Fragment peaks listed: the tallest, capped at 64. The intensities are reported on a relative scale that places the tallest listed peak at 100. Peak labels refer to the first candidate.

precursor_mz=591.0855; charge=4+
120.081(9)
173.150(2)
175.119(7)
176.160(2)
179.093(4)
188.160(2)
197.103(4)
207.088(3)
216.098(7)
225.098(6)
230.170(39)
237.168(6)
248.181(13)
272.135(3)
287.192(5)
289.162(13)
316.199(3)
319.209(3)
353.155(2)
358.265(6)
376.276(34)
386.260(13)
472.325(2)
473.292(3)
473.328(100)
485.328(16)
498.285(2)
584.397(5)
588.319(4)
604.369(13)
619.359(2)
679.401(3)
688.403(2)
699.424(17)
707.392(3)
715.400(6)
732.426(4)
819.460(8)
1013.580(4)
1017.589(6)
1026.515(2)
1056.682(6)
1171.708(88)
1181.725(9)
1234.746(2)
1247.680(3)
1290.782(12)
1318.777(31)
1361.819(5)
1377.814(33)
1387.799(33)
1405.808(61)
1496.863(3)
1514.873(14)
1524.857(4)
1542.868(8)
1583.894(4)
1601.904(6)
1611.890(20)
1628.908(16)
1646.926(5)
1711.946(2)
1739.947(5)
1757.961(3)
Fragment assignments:
imm. F	120.081
SH-CO internal	197.103
SH-H2O internal	207.088
SQ internal	216.098
SH internal	225.098
intact tag	230.170
y2(2+)	237.168
b1	287.192
HSQ internal	353.155
a2	358.265
y1	376.276
b2	386.260
DK(+229.16) internal	473.292
y2	473.328
b3	485.328
b4	584.397
DK(+229.16)D internal	588.319
y3	604.369
b5	699.424
K(+229.16)DFS internal	707.392
y4-NH3	715.400
y4	732.426
y5	819.460
y7-NH3	1026.515
b6	1056.682
b7	1171.708
a8	1290.782
b8	1318.777
a9	1377.814
b9-H2O	1387.799
b9	1405.808
a10	1514.873
b10-H2O	1524.857
b10	1542.868
b11-H2O	1611.890
b12-H2O	1739.947
b12	1757.961
Sequence: (+229.16)-GVVVDK(+229.16)DFSHSQMPK(+229.16) [99%]
Matched intensity: 83%; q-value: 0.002; Measured neutral mass: 2360.313 Da

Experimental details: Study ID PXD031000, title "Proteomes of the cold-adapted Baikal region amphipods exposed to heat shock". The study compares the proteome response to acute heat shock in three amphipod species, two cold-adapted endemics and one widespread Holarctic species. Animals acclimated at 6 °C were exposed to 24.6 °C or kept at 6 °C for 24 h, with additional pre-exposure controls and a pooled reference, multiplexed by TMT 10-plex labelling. Peptides were generated by digestion with trypsin. The measurements were made on Q Exactive. Fragments with a clear isotope pattern were recalculated as singly charged ions.